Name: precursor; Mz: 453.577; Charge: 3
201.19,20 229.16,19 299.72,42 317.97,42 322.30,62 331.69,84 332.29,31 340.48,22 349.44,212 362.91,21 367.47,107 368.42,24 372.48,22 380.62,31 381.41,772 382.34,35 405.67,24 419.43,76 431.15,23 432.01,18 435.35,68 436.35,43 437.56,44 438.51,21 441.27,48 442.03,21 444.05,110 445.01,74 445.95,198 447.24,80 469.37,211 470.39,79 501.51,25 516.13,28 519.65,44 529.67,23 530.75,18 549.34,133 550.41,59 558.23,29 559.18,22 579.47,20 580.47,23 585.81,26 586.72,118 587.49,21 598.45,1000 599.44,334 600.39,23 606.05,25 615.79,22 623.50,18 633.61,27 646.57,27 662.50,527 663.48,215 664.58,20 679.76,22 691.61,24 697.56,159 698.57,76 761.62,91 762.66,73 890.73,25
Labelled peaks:
| m/z | ion |
|---|---|
| 322.30 | y(2) |
| 469.37 | y(3) |
| 598.45 | y(4) |
| 697.56 | y(5) |
| 349.44 | y(5)++ |
| 549.34 | b(4) |
| 662.50 | b(5) |
| 331.69 | b(5)++ |
| 761.62 | b(6) |
| 381.41 | b(6)++ |
| 890.73 | b(7) |
| 445.95 | b(7)++ |
| 470.39 | y(3) isotope |
| 550.41 | b(4) isotope |
| 599.44 | y(4) isotope |
| 663.48 | b(5) isotope |
| 698.57 | y(5) isotope |
Best hit: KYEQIVEFFR (confident, 99%)
Modified residues: none; Explained intensity: 71%; Backbone bonds with an ion: 5 of 9; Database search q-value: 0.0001; Stretches of unproven order: K1-Q4, F9-R10

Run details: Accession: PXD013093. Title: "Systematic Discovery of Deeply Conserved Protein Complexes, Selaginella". Sample species: Selaginella moellendorffii. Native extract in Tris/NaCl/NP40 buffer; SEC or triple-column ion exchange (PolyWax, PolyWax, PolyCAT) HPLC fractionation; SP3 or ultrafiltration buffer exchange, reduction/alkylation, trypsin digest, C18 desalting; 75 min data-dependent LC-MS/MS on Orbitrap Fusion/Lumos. Experimental condition: run type: fraction series; material: green tissue; extract: native protein extract, size exclusion chromatography; fraction: SEC fraction 20. The peptides result from digestion with trypsin. Acquired on Orbitrap Fusion Lumos. MS2 resolution: low (0.5 m/z tolerance).